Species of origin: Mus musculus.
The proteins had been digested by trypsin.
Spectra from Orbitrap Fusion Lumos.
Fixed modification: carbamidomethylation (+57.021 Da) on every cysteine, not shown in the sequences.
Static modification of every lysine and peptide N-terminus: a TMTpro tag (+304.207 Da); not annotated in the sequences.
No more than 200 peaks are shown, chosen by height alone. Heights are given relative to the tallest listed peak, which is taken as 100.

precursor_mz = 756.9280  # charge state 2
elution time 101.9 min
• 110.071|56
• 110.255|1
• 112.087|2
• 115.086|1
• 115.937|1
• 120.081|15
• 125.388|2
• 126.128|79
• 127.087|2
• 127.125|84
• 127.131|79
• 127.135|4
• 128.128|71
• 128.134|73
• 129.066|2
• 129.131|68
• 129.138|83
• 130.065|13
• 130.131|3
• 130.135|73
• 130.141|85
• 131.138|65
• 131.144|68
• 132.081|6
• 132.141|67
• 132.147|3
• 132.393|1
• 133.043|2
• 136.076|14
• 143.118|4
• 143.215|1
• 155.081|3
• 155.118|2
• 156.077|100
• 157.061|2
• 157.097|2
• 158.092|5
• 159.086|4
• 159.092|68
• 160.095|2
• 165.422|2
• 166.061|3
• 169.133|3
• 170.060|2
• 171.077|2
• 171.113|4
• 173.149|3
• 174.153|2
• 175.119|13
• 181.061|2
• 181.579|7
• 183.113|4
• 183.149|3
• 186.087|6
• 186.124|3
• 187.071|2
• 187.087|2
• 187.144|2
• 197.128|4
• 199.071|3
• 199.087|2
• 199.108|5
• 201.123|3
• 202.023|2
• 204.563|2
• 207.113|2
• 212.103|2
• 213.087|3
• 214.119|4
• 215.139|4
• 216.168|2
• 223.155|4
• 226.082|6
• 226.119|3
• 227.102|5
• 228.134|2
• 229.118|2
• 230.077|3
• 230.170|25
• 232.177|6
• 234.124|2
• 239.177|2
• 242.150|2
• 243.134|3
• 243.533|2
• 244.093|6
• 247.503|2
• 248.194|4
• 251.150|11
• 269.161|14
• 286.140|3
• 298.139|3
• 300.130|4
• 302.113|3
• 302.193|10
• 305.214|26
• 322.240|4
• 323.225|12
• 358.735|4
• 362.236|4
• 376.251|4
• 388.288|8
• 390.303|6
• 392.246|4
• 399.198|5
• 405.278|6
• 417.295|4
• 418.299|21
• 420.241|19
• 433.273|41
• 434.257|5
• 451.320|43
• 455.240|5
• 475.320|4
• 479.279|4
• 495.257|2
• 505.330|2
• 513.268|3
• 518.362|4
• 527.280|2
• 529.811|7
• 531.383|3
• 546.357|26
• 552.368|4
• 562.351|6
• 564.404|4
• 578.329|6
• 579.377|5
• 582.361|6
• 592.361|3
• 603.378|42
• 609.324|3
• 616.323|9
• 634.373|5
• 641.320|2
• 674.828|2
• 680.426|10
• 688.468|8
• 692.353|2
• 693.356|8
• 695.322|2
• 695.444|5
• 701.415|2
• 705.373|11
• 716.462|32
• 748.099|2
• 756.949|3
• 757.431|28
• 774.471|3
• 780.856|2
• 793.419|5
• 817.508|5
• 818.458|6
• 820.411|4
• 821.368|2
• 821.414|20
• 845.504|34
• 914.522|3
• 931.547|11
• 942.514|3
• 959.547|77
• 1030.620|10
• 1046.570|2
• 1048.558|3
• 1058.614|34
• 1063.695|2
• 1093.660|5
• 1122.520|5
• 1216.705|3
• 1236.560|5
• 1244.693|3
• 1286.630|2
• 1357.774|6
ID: QIGLENVWLH - 99%
Elemental formula: C64[13C]7H110N16[15N]2O18; Precursor mass error: -0.4 ppm; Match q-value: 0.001; Taxon: Mus musculus; Precursor neutral mass: 1511.841 Da; Peptide ends: one end was not made by the enzyme; Residues the ladder does not order: none
Identified fragments:
156.077	y1
269.161	y2
455.240	y3
399.198	y6++
433.273	b1
546.357	b2
603.378	b3
716.462	b4
845.504	b5
959.547	b6
1058.614	b7
1244.693	b8
1357.774	b9
251.150	y2-H2O
942.514	b6-NH3
405.278	a1
518.362	a2
688.468	a4
817.508	a5
931.547	a6
1030.620	a7
1216.705	a8
143.118	int. IG-CO
171.113	int. IG
186.124	int. NV-CO
214.119	int. NV
215.139	int. LE-CO
226.082	int. EN-H2O
243.134	int. LE
244.093	int. EN
110.071	imm H
159.092	imm W
305.214	whole tag
126.128	tag reporter
127.125	tag reporter
127.131	tag reporter
127.135	tag reporter
128.128	tag reporter
128.134	tag reporter
129.131	tag reporter
129.138	tag reporter
130.131	tag reporter
130.135	tag reporter
130.141	tag reporter
131.138	tag reporter
131.144	tag reporter
132.141	tag reporter
132.147	tag reporter
160.095	imm W iso1